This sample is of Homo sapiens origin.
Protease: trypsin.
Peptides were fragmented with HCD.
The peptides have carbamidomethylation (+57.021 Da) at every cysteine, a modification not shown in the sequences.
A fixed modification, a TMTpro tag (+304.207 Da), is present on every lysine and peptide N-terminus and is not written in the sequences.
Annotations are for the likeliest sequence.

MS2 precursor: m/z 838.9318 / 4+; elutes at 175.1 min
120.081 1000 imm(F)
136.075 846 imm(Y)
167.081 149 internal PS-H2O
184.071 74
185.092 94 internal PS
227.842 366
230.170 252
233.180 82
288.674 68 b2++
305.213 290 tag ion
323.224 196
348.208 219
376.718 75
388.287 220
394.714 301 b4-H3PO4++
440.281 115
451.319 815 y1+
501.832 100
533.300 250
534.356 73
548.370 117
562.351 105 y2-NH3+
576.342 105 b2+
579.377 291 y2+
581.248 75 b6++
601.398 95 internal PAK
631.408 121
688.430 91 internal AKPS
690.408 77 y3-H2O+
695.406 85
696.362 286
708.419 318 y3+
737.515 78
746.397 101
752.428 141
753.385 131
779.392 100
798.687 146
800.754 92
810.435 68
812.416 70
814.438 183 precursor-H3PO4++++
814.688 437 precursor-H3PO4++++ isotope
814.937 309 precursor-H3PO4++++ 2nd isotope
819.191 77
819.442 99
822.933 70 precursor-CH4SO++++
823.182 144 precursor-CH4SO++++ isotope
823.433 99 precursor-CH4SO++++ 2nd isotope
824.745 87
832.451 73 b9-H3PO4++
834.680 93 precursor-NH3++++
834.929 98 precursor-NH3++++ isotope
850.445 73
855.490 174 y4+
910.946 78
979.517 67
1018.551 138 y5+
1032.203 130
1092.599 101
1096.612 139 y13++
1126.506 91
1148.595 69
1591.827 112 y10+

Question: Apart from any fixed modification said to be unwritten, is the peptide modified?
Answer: Yes. Modification entry: phosphorylation on T4 and oxidation on M5.

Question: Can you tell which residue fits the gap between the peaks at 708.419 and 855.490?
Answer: It works out to 147.071, which fits phenylalanine (F) (residue mass 147.068).

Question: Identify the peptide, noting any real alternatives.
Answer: RDET[+79.9663]M[+15.9949]QPAKPSFLEYFEQK (prob. 99%)